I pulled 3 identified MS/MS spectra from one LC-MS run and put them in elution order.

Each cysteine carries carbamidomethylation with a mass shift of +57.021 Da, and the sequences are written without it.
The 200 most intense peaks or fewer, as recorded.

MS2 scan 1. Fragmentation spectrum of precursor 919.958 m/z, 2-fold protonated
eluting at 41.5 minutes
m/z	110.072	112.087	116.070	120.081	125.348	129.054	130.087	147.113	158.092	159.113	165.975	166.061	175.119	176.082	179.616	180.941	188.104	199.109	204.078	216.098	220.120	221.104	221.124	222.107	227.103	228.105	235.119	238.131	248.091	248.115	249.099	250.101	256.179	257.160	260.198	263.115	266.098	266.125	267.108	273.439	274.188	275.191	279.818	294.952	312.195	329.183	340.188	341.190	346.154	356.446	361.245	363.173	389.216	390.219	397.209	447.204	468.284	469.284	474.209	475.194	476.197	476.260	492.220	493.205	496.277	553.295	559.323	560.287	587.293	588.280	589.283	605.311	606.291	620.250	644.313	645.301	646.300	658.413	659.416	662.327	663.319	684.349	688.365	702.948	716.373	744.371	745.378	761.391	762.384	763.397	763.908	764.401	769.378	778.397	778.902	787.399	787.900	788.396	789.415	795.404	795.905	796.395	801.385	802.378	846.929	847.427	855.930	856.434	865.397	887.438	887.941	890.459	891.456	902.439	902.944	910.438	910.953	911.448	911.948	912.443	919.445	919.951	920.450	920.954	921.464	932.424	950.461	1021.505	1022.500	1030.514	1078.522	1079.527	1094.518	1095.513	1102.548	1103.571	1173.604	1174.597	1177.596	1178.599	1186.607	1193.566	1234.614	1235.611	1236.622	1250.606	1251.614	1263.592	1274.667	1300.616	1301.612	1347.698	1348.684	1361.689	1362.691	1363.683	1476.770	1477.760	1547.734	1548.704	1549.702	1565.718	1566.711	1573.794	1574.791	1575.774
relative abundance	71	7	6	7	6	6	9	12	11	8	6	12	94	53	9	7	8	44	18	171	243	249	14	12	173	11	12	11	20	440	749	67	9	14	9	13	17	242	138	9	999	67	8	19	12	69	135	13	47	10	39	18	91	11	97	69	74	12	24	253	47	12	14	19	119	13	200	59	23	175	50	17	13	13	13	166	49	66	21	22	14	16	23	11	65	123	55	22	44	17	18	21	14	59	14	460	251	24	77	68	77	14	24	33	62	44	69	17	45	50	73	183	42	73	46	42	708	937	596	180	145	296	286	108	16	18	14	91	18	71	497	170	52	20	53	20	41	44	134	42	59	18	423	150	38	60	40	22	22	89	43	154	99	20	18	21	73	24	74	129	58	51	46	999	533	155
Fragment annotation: y1 +R (175.12), y2 +V (274.19), y3 +D (389.22), y5 +GI (559.32), y6 +E (688.37), y7 +T (789.42), y8 +T (890.46), y9 +M (1021.51), y10 +G (1078.52), y11 +V (1177.60), y12 +G (1234.61), y13 +L (1347.70), y15 +PE (1573.79), y15^2+ (787.40), y16^2+ +H (855.93), b2 +QH (266.13), b3 +P (363.17), b4 +E (492.22), b5 +L (605.31), b6 +G (662.33), b7 +V (761.39), b15 (1565.72), y1-17 (158.09), y2-18 (256.18), y2-17 (257.16), y15-18^2+ (778.40), y16-18^2+ (846.93), b2-18 (248.12), b2-17 (249.10), b3-17 (346.15), b4-18 (474.21), b4-17 (475.19), b5-18 (587.29), b5-17 (588.28), b6-18 (644.31), b6-17 (645.30), b7-17 (744.37), b8-17 (801.39), b9-17 (932.42), b15-18 (1547.73), b15-17 (1548.70), a2 (238.13), precursor-18^2+ (910.95), precursor-17^2+ (911.45), internal-PE-28 (199.11), internal-PE (227.10), internal-HP (235.12), internal-PEL (340.19), internal-PELG (397.21), internal-PELGV (496.28), immonium H (110.07), immonium R-17 (112.09), internal-PE isotope (228.11), b2-17 isotope (250.10), y2 isotope (275.19), internal-PEL isotope (341.19), y3 isotope (390.22), b4-17 isotope (476.20), b5-17 isotope (589.28), b6-17 isotope (646.30), b7-17 isotope (745.38), y15-18^2+ isotope (778.90), y15^2+ isotope (787.90), y15^2+ 2nd isotope (788.40), y16-18^2+ isotope (847.43), y16^2+ isotope (856.43), y8 isotope (891.46), precursor-17^2+ isotope (911.95), precursor-17^2+ 2nd isotope (912.44), y9 isotope (1022.50), y10 isotope (1079.53), y11 isotope (1178.60), y12 isotope (1235.61), y12 2nd isotope (1236.62), b15-17 isotope (1549.70), b15 isotope (1566.71), y15 isotope (1574.79)
Top hit: QHPELGVGMTTEGIDVR, 99%
Formula: C77H127N23O27S
Matched intensity: 74%

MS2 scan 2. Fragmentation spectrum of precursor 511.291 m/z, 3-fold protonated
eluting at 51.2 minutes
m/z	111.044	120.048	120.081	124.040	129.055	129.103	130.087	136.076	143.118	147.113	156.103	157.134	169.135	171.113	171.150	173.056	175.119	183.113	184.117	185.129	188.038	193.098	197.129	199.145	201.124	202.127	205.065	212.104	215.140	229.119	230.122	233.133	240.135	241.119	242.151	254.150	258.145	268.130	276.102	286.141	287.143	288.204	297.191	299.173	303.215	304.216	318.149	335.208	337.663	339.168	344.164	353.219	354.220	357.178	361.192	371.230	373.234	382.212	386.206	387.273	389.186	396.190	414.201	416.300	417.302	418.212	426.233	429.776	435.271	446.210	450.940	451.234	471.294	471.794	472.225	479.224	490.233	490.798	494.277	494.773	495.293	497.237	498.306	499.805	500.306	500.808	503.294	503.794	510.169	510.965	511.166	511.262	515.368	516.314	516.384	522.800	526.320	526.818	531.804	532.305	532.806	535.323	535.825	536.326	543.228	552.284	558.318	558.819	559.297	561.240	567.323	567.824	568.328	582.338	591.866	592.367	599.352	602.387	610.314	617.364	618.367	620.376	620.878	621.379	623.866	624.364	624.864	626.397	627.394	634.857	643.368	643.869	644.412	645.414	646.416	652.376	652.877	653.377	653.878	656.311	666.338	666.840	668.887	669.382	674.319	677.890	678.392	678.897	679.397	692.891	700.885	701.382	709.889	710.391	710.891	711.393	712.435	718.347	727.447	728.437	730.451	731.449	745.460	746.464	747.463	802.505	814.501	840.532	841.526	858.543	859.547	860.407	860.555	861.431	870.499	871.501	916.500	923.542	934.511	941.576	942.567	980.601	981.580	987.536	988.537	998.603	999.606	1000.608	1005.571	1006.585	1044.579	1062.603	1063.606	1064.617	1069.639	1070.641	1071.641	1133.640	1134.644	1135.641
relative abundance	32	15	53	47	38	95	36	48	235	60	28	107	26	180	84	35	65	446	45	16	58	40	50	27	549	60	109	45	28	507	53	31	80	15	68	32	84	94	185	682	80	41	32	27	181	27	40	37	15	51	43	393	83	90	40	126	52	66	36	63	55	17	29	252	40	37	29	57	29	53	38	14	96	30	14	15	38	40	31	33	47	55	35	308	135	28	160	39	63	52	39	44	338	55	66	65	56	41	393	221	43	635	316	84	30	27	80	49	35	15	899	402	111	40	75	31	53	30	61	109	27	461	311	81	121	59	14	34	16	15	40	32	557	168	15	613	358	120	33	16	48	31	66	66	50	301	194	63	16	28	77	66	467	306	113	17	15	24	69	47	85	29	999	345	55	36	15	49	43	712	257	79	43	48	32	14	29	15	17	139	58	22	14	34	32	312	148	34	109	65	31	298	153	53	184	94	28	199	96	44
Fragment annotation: y1 +K (147.11), y2 +R (303.22), y3 +L (416.30), y4 +V (515.37), y5 +E (644.41), y6 +T (745.46), y6^2+ (373.23), y7 +L (858.54), y7^2+ (429.78), y8 +M[Oxidation] (1005.57), y8^2+ (503.29), y9 +G (1062.60), y9^2+ (531.80), y10 +A (1133.64), y10^2+ (567.32), y11^2+ +L (623.87), y12^2+ +G (652.38), y13^2+ +D (709.89), b2 +LD (229.12), b3 +G (286.14), b7 (674.32), y1-18 (129.10), y1-17 (130.09), y5-18 (626.40), y6-18 (727.45), y6-17 (728.44), y7-18 (840.53), y8-64 (941.58), y8-64^2+ (471.29), y9-64 (998.60), y9-64^2+ (499.81), y9-18^2+ (522.80), y10-64 (1069.64), y10-64^2+ (535.32), y10-18^2+ (558.32), y11-64^2+ (591.87), y12-64^2+ (620.38), y12-18^2+ (643.37), y13-64^2+ (677.89), y13-18^2+ (700.89), b3-18 (268.13), b7-18 (656.31), a2 (201.12), a3 (258.15), internal-GL-28 (143.12), internal-LA-28 (157.13), internal-GL (171.11), internal-DG (173.06), internal-LA (185.13), internal-LT-18 (197.13), internal-GM[Oxidation] (205.07), internal-LT (215.14), internal-GLA (242.15), internal-AGM[Oxidation] (276.10), internal-GLAG (299.17), internal-GM[Oxidation]L (318.15), internal-DGLA (357.18), internal-LAGM[Oxidation] (389.19), internal-EVLR (498.31), a2 isotope (202.13), b2 isotope (230.12), b3 isotope (287.14), y2 isotope (304.22), y3 isotope (417.30), y8-64^2+ isotope (471.79), y9-64^2+ isotope (500.31), y9-64^2+ 2nd isotope (500.81), y8^2+ isotope (503.79), y9^2+ isotope (532.31), y9^2+ 2nd isotope (532.81), y10-64^2+ isotope (535.83), y10-64^2+ 2nd isotope (536.33), y10-18^2+ isotope (558.82), y10^2+ isotope (567.82), y10^2+ 2nd isotope (568.33), y11-64^2+ isotope (592.37), y12-64^2+ isotope (620.88), y12-64^2+ 2nd isotope (621.38), y11^2+ isotope (624.36), y11^2+ 2nd isotope (624.86), y12-18^2+ isotope (643.87), y5 isotope (645.41), y5 2nd isotope (646.42), y12^2+ isotope (652.88), y12^2+ 2nd isotope (653.38), y12^2+ 3rd isotope (653.88), y13-64^2+ isotope (678.39), y13-64^2+ 2nd isotope (678.90), y13-64^2+ 3rd isotope (679.40), y13-18^2+ isotope (701.38), y13^2+ isotope (710.39), y13^2+ 2nd isotope (710.89), y13^2+ 3rd isotope (711.39), y6 isotope (746.46), y6 2nd isotope (747.46), y7 isotope (859.55), y7 2nd isotope (860.56), y9-64 isotope (999.61), y9-64 2nd isotope (1000.61), y9 isotope (1063.61), y9 2nd isotope (1064.62), y10-64 isotope (1070.64), y10-64 2nd isotope (1071.64), y10 isotope (1134.64), y10 2nd isotope (1135.64)
Top hit: LDGLAGM[Oxidation]LTEVLRK, 99%
Formula: C66H118N18O21S
Matched intensity: 79%

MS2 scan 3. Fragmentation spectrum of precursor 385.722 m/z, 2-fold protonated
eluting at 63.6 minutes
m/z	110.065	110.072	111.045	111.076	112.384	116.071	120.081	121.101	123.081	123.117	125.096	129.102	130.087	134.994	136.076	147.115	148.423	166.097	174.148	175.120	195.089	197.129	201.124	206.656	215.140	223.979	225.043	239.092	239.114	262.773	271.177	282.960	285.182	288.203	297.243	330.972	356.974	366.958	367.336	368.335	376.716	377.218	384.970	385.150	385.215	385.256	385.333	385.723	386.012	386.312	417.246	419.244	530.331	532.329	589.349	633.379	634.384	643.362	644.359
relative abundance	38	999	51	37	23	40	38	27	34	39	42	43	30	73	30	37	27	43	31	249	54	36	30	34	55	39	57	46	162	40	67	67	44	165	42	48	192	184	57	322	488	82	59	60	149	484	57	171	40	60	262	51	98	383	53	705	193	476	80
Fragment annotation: y1 +R (175.12), y2 +L (288.20), y3 +M (419.24), y4 +I (532.33), y5 +T (633.38), b2 +HT (239.11), y2-17 (271.18), precursor-18^2+ (376.72), precursor^2+ (385.72), internal-TI-18 (197.13), internal-TI (215.14), immonium H (110.07), immonium H isotope (111.08), precursor-18^2+ isotope (377.22), y5 isotope (634.38)
Top hit: HTIMLR, 98%
Formula: C33H59N11O8S
Matched intensity: 50%

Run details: Origin (species): Homo sapiens. enzyme=trypsin. Fragmented by HCD.